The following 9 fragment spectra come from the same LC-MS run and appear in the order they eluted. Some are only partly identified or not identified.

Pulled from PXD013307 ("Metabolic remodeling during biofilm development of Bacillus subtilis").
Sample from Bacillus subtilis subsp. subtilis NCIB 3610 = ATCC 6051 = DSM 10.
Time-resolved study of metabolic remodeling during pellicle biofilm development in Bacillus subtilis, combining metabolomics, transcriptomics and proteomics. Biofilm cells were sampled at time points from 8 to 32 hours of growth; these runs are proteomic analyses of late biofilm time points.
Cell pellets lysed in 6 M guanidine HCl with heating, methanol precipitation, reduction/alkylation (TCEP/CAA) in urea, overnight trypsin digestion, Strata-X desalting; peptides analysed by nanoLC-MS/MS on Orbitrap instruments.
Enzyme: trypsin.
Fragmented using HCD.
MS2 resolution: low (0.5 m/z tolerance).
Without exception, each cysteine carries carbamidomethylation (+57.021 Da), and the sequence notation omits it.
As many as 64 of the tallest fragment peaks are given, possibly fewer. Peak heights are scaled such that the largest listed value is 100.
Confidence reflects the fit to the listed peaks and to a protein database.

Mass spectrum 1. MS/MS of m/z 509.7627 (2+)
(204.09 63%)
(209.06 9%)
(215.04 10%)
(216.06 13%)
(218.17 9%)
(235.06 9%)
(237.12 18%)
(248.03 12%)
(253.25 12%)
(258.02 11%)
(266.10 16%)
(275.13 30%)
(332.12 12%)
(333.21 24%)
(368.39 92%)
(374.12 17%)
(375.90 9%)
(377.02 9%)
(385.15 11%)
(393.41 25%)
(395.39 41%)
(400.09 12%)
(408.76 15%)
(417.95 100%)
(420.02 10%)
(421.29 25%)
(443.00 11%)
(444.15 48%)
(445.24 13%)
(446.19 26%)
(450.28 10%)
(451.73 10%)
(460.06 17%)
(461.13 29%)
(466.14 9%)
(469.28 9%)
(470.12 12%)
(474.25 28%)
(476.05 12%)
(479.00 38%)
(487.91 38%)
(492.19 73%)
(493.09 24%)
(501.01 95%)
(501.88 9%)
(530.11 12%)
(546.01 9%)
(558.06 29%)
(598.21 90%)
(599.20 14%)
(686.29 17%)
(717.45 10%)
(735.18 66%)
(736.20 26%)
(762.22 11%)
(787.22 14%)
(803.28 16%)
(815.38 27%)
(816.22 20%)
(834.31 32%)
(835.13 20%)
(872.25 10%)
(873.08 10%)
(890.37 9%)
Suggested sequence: no peptide assigned

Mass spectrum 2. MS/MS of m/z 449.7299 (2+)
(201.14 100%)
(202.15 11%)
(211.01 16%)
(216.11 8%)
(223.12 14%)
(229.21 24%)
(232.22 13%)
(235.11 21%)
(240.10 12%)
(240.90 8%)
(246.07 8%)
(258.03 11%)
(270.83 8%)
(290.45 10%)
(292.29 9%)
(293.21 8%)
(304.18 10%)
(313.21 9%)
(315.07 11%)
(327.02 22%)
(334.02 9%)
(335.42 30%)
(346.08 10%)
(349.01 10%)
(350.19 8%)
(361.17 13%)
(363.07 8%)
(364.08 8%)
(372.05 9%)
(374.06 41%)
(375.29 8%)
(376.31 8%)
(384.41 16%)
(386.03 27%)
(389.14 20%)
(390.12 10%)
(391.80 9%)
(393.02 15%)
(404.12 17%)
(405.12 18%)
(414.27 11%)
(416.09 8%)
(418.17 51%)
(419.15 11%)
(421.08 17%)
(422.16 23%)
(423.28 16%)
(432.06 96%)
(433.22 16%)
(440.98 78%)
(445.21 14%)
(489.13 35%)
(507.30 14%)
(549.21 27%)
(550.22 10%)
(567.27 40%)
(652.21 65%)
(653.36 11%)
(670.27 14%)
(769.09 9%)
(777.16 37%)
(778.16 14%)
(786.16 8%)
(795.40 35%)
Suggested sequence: no peptide assigned

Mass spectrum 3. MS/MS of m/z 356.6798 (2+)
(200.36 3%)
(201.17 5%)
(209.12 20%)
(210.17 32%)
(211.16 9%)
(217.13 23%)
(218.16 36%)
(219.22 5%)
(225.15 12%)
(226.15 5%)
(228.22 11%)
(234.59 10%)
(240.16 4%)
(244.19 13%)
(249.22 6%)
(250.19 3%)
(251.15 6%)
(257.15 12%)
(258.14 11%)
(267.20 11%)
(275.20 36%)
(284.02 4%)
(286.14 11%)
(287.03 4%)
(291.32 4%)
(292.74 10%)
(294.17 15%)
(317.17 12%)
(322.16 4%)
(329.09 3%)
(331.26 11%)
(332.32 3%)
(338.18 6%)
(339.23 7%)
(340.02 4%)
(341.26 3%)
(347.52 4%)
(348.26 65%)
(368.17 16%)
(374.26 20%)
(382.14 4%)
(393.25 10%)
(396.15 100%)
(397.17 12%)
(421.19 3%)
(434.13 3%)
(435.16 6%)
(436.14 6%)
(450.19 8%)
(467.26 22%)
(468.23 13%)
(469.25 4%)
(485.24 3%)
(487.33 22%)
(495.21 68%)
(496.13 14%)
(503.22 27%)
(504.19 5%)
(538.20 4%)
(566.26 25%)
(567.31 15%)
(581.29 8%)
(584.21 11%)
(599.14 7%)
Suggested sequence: no reliable match

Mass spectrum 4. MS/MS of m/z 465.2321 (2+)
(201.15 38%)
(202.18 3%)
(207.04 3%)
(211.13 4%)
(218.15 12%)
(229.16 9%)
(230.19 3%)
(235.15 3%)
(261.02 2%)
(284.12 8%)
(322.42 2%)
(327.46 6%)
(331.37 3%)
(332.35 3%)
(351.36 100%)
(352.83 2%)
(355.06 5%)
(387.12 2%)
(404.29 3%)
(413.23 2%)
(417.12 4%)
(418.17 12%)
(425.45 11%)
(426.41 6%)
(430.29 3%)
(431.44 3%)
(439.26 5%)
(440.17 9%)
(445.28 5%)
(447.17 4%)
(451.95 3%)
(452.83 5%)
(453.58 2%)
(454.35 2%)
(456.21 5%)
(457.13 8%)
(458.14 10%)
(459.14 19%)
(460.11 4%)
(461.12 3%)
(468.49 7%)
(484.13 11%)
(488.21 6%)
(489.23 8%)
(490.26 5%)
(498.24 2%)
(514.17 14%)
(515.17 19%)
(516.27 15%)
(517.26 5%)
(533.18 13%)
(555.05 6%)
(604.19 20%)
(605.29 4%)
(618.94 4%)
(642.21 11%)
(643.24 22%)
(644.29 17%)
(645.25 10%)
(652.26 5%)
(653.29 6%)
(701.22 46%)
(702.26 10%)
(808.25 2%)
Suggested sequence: EVPADAEAK [moderate]
Explained peaks:
- 201.15: a2
- 211.13: b2-H2O
- 218.15: y2
- 229.16: b2
- 351.36: y7(2+)
- 418.17: y4
- 484.13: a5
- 515.17: y5-H2O
- 533.18: y5
- 604.19: y6
- 605.29: y6 13C
- 701.22: y7
- 702.26: y7 13C

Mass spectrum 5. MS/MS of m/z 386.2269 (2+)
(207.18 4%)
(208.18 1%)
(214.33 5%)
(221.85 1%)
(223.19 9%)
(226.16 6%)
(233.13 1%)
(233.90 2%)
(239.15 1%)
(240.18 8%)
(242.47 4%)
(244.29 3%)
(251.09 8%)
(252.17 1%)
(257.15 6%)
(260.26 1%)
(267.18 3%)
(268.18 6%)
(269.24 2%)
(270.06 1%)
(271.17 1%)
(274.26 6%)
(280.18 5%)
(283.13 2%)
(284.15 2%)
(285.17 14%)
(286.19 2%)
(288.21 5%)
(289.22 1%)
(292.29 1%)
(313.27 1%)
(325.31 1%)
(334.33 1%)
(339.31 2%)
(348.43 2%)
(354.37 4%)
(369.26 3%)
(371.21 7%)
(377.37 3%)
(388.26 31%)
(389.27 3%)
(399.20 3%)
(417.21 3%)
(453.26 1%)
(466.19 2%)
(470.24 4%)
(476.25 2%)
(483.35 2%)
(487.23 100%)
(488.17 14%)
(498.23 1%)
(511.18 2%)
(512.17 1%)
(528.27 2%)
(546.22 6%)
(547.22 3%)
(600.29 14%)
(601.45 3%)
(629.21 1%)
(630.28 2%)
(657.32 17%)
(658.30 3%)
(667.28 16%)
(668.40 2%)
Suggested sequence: NGIVNVR [high]
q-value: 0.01; From protein: Chaperone protein DnaK (dnaK, P17820); Organism: Bacillus subtilis
Explained peaks:
- 267.18: b3-H2O
- 268.18: b3-NH3
- 274.26: y2
- 285.17: b3
- 371.21: y3-NH3
- 388.26: y3
- 389.27: y3 13C
- 487.23: y4
- 488.17: y4 13C
- 600.29: y5
- 601.45: y5 13C
- 657.32: y6
- 658.30: y6 13C

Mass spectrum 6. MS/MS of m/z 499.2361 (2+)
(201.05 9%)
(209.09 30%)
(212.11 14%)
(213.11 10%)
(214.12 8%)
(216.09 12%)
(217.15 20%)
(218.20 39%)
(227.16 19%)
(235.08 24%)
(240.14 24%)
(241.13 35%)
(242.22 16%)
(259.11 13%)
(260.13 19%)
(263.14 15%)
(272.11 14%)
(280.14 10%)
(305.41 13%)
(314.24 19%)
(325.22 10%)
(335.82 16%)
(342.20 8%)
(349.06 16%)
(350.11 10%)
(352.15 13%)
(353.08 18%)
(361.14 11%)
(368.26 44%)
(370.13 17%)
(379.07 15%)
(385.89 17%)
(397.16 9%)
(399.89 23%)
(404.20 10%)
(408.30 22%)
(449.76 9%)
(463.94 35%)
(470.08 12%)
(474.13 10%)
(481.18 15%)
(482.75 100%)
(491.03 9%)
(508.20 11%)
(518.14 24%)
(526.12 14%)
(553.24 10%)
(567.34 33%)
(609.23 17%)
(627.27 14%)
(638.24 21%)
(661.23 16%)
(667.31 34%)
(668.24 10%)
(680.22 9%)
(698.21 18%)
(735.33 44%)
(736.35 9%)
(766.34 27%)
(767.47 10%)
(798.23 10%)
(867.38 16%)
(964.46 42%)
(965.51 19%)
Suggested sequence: FDPAYADAK [high]
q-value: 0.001; From protein: scyllo-inositol 2-dehydrogenase (NAD(+)) (iolX, P40332); Organism: Bacillus subtilis
Explained peaks:
- 218.20: y2
- 235.08: a2
- 263.14: b2
- 342.20: b3-H2O
- 368.26: y7(2+)
- 404.20: y4
- 567.34: y5
- 638.24: y6
- 735.33: y7
- 736.35: y7 13C

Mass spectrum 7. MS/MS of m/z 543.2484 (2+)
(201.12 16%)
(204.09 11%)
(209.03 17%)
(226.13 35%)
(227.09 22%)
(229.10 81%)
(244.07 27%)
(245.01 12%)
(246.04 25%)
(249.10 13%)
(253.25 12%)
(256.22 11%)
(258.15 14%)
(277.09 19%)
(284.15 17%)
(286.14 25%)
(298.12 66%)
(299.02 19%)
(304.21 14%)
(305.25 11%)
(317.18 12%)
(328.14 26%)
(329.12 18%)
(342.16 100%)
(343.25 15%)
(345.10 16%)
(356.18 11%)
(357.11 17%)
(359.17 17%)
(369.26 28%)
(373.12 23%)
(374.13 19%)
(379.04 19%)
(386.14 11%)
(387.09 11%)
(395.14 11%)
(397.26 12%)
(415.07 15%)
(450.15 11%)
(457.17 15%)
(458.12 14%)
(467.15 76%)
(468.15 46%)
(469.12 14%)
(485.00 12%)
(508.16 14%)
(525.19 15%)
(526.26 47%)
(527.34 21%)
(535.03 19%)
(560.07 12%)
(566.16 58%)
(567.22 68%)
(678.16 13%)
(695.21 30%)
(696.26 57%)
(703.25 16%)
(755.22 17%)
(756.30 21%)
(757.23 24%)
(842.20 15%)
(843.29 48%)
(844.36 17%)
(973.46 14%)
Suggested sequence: ENFEVYER [high]
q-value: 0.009; From protein: Polyketide biosynthesis malonyl-ACP decarboxylase PksF (pksF, P40804); Organism: Bacillus subtilis
Explained peaks:
- 226.13: b2-H2O
- 244.07: b2
- 304.21: y2
- 373.12: b3-H2O
- 450.15: y3-NH3
- 467.15: y3
- 566.16: y4
- 695.21: y5
- 842.20: y6

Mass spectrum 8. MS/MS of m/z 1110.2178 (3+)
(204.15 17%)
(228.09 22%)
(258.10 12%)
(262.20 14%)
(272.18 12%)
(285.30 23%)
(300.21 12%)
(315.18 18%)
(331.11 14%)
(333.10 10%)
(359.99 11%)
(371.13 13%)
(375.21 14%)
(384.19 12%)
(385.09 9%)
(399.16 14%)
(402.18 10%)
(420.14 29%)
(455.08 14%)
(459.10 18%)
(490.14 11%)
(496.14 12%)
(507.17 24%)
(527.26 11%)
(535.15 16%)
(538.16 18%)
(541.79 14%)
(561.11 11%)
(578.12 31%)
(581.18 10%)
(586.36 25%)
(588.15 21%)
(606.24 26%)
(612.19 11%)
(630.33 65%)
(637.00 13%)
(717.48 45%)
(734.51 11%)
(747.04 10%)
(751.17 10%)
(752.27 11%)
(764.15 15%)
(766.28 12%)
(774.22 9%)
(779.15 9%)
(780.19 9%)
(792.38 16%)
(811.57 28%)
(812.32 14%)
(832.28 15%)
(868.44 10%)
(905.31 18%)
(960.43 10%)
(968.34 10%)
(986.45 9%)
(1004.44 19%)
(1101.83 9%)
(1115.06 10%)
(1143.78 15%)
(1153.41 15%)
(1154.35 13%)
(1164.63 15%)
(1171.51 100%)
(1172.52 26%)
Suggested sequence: no peptide assigned

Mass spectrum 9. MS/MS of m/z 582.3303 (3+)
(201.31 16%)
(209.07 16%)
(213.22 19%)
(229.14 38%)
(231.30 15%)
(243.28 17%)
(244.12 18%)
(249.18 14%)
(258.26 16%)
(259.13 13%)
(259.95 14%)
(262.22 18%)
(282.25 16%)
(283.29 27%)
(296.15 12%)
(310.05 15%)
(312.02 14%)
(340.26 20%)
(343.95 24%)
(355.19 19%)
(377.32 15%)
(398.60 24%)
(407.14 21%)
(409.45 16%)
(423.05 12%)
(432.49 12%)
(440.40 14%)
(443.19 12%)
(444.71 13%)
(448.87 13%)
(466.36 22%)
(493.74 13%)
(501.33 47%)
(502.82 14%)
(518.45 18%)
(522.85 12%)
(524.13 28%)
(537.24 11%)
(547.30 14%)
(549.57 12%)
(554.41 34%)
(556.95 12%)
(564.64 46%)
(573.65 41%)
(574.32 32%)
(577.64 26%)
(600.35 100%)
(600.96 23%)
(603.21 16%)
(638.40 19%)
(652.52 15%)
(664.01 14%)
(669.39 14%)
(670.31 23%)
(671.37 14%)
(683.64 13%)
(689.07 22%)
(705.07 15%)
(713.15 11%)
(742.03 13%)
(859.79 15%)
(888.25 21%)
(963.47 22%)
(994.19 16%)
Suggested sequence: no peptide assigned